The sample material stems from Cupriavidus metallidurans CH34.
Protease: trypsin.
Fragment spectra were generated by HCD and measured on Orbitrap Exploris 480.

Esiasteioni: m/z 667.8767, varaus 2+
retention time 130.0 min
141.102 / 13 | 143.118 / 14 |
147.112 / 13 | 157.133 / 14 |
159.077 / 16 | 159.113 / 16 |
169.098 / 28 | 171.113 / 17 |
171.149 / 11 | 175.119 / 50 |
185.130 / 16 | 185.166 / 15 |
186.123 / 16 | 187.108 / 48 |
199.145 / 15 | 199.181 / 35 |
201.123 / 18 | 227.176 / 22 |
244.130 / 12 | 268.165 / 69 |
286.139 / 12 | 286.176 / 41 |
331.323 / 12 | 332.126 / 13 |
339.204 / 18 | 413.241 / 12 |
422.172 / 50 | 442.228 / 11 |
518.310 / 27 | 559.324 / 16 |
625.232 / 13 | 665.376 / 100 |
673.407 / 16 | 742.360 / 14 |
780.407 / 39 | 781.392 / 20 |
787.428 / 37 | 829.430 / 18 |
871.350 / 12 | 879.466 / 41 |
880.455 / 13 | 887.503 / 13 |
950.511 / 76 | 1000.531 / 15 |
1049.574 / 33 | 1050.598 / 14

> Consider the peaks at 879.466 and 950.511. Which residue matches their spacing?
The peaks are 71.045 apart, matching alanine (A) with residue mass 71.037.

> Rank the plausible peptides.
VSVVAVDFPVFR
Confidence in the match: 99%

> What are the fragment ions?
665.38 is y5, 950.51 is y8, 268.17 is b3-H2O, 175.12 is y1, 187.11 is b2, 879.47 is y7, 286.18 is b3, 780.41 is y6, 1049.57 is y9, 169.10 is b2-H2O, 518.31 is y4, 171.11 is int(VA), 159.11 is a2, 199.15 is int(VV), 143.12 is int(VA-CO), 286.14 is int(AVD), 171.15 is int(VV-CO)